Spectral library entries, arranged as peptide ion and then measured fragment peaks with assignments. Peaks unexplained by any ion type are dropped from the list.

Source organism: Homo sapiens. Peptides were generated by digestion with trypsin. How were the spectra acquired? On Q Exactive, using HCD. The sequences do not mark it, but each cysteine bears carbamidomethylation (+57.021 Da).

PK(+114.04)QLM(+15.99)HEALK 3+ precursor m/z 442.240
m=101.0717 h=19.0 = imm. Q
m=102.0557 h=10.5 = imm. E
m=110.0719 h=43.9 = imm. H
m=129.1027 h=100.0 = y1-18
m=130.0867 h=65.9 = y1-17
m=147.1132 h=72.8 = y1
m=260.1973 h=9.9 = y2
m=299.1719 h=12.5 = y5(2+)
m=331.2344 h=12.8 = y3
m=340.1981 h=10.7 = b2
m=420.9080 h=45.8 = p-64(3+)
m=433.2216 h=8.7 = b6(2+)
m=460.2775 h=9.9 = y4
m=468.2565 h=8.5 = b3
m=497.7432 h=20.3 = b7(2+)
m=533.2603 h=19.1 = b8(2+)
m=581.3427 h=9.6 = b4
m=597.3365 h=10.7 = y5
Estimated confidence: confident, 99%